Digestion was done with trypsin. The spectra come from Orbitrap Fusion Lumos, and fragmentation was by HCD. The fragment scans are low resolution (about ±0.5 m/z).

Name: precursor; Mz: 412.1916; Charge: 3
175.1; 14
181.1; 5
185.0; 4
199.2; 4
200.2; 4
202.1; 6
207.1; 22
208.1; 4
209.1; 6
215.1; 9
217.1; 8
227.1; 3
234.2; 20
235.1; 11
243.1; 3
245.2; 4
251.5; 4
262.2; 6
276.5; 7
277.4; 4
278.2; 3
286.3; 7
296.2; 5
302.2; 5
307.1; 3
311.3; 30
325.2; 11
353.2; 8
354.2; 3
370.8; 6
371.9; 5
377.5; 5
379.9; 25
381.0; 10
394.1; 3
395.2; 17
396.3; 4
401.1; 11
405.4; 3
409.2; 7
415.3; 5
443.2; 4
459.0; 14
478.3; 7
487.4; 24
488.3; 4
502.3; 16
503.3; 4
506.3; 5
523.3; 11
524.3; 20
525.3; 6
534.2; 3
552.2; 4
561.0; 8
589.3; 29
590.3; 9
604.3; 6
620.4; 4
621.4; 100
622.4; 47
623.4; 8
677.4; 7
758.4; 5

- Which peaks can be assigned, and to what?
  {"175.1": "y1", "395.2": "y3", "524.3": "y4", "621.4": "y5", "311.3": "y5²⁺", "758.4": "y6", "379.9": "y6²⁺", "415.3": "y7²⁺", "459.0": "y8²⁺", "487.4": "y9²⁺", "561.0": "y10²⁺", "262.2": "b2", "234.2": "a2", "396.3": "y3 iso1", "525.3": "y4 iso1", "622.4": "y5 iso1"}

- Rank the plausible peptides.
  NFGSAHPEGYR
Estimated confidence: secure
Alternative assignments: -

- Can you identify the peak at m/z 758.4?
  The annotation at m/z 758.4 is y6, which stands for the last 6 residues (HPEGYR), charge 1+.

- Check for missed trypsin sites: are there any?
  Missed cleavages: none.